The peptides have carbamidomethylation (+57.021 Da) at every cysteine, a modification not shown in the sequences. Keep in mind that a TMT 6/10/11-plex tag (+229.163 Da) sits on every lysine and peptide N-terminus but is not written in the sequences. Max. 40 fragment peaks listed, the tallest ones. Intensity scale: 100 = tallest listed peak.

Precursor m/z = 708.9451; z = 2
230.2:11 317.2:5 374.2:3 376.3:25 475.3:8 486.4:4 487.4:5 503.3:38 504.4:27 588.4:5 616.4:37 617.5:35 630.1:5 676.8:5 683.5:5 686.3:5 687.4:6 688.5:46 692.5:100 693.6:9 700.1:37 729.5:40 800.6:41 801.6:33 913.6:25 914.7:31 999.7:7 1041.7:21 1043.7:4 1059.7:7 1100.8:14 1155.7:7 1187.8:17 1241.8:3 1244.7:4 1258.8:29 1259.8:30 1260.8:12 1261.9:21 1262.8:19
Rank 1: SGELLALQK [confident, 99%]
Molecular formula: C58[13C]8H115N13[15N]2O18
Theoretical neutral mass: 1415.8754 Da
Precursor mass error: +0.2 ppm
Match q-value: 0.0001
Explained peaks: {"376.3": "y1 +K", "504.4": "y2 +Q", "617.5": "y3 +L", "688.5": "y4 +A", "801.6": "y5 +L", "914.7": "y6 +L", "1043.7": "y7 +E", "1100.8": "y8 +G", "317.2": "b1 +S", "374.2": "b2 +G", "503.3": "b3 +E", "616.4": "b4 +L", "729.5": "b5 +L", "800.6": "b6 +A", "913.6": "b7 +L", "1041.7": "b8 +Q", "486.4": "y2-H2O", "487.4": "y2-NH3", "475.3": "a3", "588.4": "a4", "700.1": "prec-H2O²⁺"}

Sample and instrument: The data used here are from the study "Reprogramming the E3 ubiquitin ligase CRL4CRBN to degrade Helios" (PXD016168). Taxon: Homo sapiens. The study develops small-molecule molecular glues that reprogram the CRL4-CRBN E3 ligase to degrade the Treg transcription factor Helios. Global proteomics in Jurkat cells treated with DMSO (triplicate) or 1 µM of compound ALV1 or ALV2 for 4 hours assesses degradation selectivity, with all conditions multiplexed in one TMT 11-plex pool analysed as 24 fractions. Recorded for this sample: run type: fraction series; strain: Jurkat; material: cells; health: T-cell acute lymphoblastic leukemia cell line; time: 4 hours; tmt channels: vehicle (DMSO) x3, ALV1 1 µM, ALV2 1 µM; fraction: 11. The sample was digested using trypsin. Acquired on Orbitrap Fusion Lumos with CID. Expect fragment mass errors of up to 0.5 m/z.